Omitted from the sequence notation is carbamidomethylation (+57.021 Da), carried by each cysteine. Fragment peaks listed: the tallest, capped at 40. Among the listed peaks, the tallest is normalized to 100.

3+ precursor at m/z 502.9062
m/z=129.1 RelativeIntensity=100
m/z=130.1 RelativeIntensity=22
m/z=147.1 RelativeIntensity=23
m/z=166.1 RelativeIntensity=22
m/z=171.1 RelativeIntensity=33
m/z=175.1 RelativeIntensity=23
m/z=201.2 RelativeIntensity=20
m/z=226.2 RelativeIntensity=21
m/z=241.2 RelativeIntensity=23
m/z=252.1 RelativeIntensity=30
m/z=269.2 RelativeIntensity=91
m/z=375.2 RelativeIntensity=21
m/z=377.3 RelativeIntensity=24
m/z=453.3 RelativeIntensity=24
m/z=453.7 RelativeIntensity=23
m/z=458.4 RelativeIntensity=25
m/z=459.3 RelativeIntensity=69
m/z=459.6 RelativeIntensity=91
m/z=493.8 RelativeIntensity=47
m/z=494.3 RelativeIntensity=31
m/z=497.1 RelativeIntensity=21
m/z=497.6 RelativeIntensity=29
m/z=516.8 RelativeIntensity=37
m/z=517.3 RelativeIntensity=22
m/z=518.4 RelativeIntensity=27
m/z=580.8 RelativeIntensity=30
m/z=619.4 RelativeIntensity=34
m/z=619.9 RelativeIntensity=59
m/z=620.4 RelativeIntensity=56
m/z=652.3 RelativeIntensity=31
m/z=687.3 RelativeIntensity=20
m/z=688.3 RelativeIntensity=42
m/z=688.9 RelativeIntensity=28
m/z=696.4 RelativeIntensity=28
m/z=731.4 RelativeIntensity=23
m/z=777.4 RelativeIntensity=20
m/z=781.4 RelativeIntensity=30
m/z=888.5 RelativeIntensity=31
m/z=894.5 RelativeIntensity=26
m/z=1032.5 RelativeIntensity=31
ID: MHSEKLENYNNK
Match confidence: 99%
Matched intensity: 40%; Bond coverage: 7 of 11; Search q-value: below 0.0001; Protein match: Carboxyl transferase (Nmar_0272, A9A340); Residues: 1-12; Organism: Nitrosopumilus maritimus; Order not shown by the fragments: S3-K5, N8-Y9
What each peak is: [(129.1, "y1-H2O"), (147.1, "y1"), (241.2, "a2"), (269.2, "b2"), (375.2, "y3"), (459.6, "y11+++"), (497.1, "prec-H2O+++"), (619.9, "y10++"), (652.3, "y5"), (688.3, "y11++"), (781.4, "y6"), (894.5, "y7")]

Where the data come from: Source organism: Nitrosopumilus maritimus SCM1. The sample: strain: SCM1; material: whole cells; medium: trace metal clean medium with 1 mM ammonia. For digestion, trypsin was used. MS instrument: Orbitrap Fusion. Fragments were measured at unit resolution, so match them within 0.5 m/z.